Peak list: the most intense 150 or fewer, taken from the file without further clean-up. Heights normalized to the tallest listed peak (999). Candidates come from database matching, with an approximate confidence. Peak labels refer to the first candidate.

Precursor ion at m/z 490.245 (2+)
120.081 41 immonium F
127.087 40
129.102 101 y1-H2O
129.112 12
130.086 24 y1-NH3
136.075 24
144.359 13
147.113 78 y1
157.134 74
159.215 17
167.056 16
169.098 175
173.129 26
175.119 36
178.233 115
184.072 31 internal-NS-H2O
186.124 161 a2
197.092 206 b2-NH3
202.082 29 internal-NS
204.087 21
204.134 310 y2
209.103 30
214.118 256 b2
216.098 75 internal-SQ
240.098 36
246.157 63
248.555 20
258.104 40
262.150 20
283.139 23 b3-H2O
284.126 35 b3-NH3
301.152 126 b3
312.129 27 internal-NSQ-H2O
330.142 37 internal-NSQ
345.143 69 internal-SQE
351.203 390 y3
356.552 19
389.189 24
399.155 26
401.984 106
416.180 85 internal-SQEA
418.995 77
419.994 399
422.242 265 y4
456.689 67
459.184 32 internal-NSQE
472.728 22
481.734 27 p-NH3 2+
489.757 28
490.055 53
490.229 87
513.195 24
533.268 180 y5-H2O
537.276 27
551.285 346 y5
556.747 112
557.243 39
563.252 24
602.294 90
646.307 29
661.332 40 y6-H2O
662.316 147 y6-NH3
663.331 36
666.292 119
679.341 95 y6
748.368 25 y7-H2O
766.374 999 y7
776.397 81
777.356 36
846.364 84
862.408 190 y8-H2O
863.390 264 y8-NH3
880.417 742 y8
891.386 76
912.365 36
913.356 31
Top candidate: VNSQEAFGK
P(correct): 0.99
Molecular formula: C42H66N12O15; Theoretical neutral mass: 978.4771 Da; Share of listed intensity explained: 68%; Neutral mass: 978.475 Da; Order not fixed by the main ion series: none

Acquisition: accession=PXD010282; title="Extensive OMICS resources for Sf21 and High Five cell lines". The study covers Spodoptera frugiperda and Trichoplusia ni. Sample details: strain: High Five; material: cells; extract: tryptic peptides, high pH reversed-phase prefractionated; method: MaxQuant Andromeda peak list, HCD FTMS. Proteolysis: trypsin. Multiply charged fragments may be listed at their singly charged m/z, since the data were charge-deconvoluted.